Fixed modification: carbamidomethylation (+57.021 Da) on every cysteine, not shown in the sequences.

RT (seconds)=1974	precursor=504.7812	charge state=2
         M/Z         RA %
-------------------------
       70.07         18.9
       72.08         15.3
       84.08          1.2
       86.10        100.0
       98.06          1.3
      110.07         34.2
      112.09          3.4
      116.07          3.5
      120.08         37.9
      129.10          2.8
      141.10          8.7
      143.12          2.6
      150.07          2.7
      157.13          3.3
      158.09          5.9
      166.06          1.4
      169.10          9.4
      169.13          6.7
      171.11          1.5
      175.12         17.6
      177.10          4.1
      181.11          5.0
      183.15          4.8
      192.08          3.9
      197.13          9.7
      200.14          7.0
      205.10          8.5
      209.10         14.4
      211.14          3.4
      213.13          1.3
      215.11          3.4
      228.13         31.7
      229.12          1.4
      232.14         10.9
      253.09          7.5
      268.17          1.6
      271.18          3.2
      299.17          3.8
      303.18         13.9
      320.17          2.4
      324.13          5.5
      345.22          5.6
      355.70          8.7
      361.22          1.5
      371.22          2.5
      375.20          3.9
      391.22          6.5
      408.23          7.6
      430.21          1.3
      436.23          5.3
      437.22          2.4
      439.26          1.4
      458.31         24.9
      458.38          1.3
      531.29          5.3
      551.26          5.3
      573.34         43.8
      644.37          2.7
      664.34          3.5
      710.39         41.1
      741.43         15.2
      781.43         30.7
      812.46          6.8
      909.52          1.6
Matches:
  GGIAHDLLGR: near certain
Mods: none
Bonds covered: 7 of 9
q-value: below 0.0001
What each peak is:
86.10  imm. L/I
110.07  imm. H
112.09  imm. R-NH3
143.12  int. GI-CO
158.09  y1-NH3
171.11  int. GI
175.12  y1
181.11  int. AH-CO
200.14  a3
209.10  int. AH
215.11  y2-NH3
228.13  b3
229.12  int. DL
232.14  y2
253.09  int. HD
271.18  a4
299.17  b4
324.13  int. AHD
345.22  y3
355.70  y6²⁺
391.22  y7²⁺
408.23  a5
436.23  b5
437.22  int. IAHD
458.31  y4
551.26  b6
573.34  y5
664.34  b7
710.39  y6
781.43  y7
Likely co-fragmented peptide: VPAPIIDQR (2+), giving b2 197.13, b3 268.17, y2 303.18, y4 531.29, y5 644.37, y6 741.43, y7 812.46, y8 909.52

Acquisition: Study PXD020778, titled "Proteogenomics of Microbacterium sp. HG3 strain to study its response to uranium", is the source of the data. Sample origin: Microbacterium sp. Sample details: strain: HG3. Digestion protease: trypsin. Mass spectrometer used: Q Exactive HF.